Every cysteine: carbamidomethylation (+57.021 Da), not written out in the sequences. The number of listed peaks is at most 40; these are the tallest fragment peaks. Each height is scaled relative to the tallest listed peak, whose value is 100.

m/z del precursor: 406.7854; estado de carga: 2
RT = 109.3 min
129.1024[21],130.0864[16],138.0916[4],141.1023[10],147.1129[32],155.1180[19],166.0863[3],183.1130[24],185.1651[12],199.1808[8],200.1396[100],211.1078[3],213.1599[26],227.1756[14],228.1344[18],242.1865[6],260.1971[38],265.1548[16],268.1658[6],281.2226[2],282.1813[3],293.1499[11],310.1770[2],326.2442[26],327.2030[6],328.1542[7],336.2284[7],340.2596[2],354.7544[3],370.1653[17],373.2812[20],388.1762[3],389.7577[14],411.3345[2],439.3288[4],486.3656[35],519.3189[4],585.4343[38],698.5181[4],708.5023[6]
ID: NLVLLLK
How sure: confident
Chemical formula: C39H73N9O9
Precursor error: +3.8 ppm
Protein's organism: Homo sapiens
Specificity: one end was not made by the enzyme
Residues whose order the peaks leave open: none
Ion assignments: 129.1024 y1-H2O, 130.0864 y1-NH3, 147.1129 y1, 185.1651 LV-CO internal, 199.1808 LL-CO internal, 200.1396 a2, 211.1078 b2-NH3, 213.1599 LV internal, 227.1756 LL internal, 228.1344 b2, 242.1865 y2-H2O, 260.1971 y2, 310.1770 b3-NH3, 326.2442 LVL internal, 327.2030 b3, 340.2596 LLL internal, 373.2812 y3, 439.3288 LVLL internal, 486.3656 y4, 585.4343 y5, 698.5181 y6

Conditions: In terms of species, the sample is from Homo sapiens. Sample conditions: material: skin stratum corneum (tape strip); clinical group: actinic keratosis lesion. Enzyme used for proteolysis: trypsin. MS2 spectra: HCD, acquired on Q Exactive.